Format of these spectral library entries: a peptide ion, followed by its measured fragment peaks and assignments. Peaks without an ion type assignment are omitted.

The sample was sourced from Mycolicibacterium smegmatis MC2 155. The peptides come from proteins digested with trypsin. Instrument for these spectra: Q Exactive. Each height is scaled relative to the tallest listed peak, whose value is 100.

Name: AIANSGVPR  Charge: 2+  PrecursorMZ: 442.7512
(70.066,48.11)(immonium P) (72.081,42.15)(immonium V) (86.097,100.00)(immonium L/I)
(87.056,9.34)(immonium N) (112.087,5.75)(immonium R-17) (129.102,12.64)(internal GV-28)
(157.097,5.41)(internal GV) (157.133,93.57)(a2) (158.092,4.40)(y1-17)
(175.119,14.89)(y1) (185.128,41.58)(b2) (186.088,4.49)(internal AN)
(202.081,3.45)(internal NS) (255.144,22.24)(y2-17) (256.165,7.57)(b3)
(272.171,18.06)(y2) (428.262,10.11)(y4) (515.293,12.86)(y5)
(629.333,13.99)(y6) (683.341,5.98)(y7-17) (700.372,29.06)(y7)
Assignment confidence: 99%